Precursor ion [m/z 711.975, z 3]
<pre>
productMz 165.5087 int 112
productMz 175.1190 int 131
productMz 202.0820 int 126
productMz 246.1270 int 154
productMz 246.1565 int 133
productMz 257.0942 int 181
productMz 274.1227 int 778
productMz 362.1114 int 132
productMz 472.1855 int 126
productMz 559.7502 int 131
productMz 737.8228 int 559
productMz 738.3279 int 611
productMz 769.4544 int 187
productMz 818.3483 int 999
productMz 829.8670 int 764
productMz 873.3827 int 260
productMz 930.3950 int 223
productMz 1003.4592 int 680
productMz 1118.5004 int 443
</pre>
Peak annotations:
175.1190: y1
246.1565: y2
818.3483: y7
1003.4592: y9
1118.5004: y10
559.7502: y10++
737.8228: y13++
829.8670: y15++
873.3827: y16++
930.3950: y17++
274.1227: b2
738.3279: b7-H2O
246.1270: a2
202.0820: internal-NS
362.1114: internal-C(+57.02)NS
472.1855: internal-PQMN(+0.98)
Putative peptide: LC(+57.02)NSPSPQMN(+0.98)GKPC(+57.02)EGEAR as its M+1 isotope
Confidence: 85%
Modified residues: carbamidomethylation on C2, deamidation on N10 and carbamidomethylation on C14; Chemical formula: C84H137N27O32S3; Theoretical neutral mass: 2131.9085 Da; Intensity explained: 93%; Backbone bonds with an ion: 9 of 18; Protein: Thrombospondin-1 (THBS1, P07996); Taxon: Homo sapiens; Residues the ladder does not order: L1-C2, P5-S6, P7-M9, G11-K12, P13-E17

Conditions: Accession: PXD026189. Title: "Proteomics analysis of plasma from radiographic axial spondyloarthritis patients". Organism(s): Homo sapiens. The sample: material: depleted plasma; time: baseline; treatment: none (pre-treatment); clinical group: axial spondyloarthritis, responder. For digestion, trypsin was used. These spectra were measured on Q Exactive HF.